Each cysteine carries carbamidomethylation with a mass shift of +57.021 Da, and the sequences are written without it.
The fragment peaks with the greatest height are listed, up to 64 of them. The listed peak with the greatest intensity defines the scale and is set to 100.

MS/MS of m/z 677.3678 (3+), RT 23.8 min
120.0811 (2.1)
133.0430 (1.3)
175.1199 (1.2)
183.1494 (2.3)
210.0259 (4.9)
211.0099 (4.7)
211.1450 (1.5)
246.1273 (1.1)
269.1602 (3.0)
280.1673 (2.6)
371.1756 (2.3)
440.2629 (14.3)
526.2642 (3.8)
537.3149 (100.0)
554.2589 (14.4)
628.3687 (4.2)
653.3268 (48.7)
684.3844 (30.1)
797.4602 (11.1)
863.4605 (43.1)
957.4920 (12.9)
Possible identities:
* TSDLHVPIPLCLFPPPAR | very high, 99%
Modifications: only the fixed ones; Precursor mass error: -0.2 ppm; Share of listed intensity explained: 94%; Bond coverage: 9 of 17; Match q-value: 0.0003; Observed mass: 2029.082 Da
Peak identities: 175.1199 is y1, 440.2629 is y4, 537.3149 is y5, 269.1602 is y5^2, 684.3844 is y6, 797.4602 is y7, 957.4920 is y8, 554.2589 is b5, 653.3268 is b6, 863.4605 is b8, 526.2642 is a5, 183.1494 is internal PI-CO, 211.1450 is internal PI, 371.1756 is internal PLC, 120.0811 is immonium F, 133.0430 is immonium C(cam)

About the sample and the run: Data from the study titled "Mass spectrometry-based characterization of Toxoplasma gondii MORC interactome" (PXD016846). The study's record names Toxoplasma gondii RH and Toxoplasma gondii PRU. Conditions of this sample: genotype: HA-Flag-tagged MORC, ku80 knockout; material: parasite cell extract, affinity purified eluate gel band; treatment: anti-FLAG pull-down of MORC. The proteins were cleaved with trypsin.